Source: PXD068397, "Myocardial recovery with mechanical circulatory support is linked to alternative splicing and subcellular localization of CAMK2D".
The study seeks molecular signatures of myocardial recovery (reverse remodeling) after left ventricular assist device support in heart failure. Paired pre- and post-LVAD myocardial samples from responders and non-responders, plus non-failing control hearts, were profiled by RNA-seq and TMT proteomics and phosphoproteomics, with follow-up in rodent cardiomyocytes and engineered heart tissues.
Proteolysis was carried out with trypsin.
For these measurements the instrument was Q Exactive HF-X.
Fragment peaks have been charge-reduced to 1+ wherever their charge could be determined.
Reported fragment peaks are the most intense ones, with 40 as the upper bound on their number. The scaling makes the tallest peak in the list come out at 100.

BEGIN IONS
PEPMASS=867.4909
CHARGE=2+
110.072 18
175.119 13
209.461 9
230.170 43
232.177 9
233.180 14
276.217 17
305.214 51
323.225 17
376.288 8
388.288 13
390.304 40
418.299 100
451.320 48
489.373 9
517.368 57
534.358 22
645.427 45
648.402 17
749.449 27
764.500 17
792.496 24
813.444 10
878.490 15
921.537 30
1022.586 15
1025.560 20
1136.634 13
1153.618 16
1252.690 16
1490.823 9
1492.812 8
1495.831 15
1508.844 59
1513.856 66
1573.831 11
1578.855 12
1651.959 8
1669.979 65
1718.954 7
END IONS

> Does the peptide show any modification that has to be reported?
Reportable modification: yes; a TMTpro tag on the N-terminus, oxidation on M8 and a TMTpro tag on K9.

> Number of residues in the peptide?
9 residues.

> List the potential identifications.
(+304.21)-LVQFETNM(+15.99)K(+304.21) [confident]

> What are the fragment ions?
  451.320 y1 +K(+304.21)
  813.444 y4 +TNM(+15.99)
  418.299 b1 +(+304.21)-L
  517.368 b2 +V
  645.427 b3 +Q
  792.496 b4 +F
  921.537 b5 +E
  1022.586 b6 +T
  1136.634 b7 +N
  534.358 y2-CH4SO
  648.402 y3-CH4SO
  749.449 y4-CH4SO
  878.490 y5-CH4SO
  1025.560 y6-CH4SO
  1153.618 y7-CH4SO
  1252.690 y8-CH4SO
  390.304 a1
  489.373 a2
  764.500 a4
  305.214 intact tag

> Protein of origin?
Mitochondrial amidoxime reducing component 2 (MTARC2, Q969Z3), residues 179 to 187.

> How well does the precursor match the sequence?
The calculated value is m/z 867.4912, and the resulting error is -0.4 ppm.

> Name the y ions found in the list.
y1 and y4.

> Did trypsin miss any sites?
No.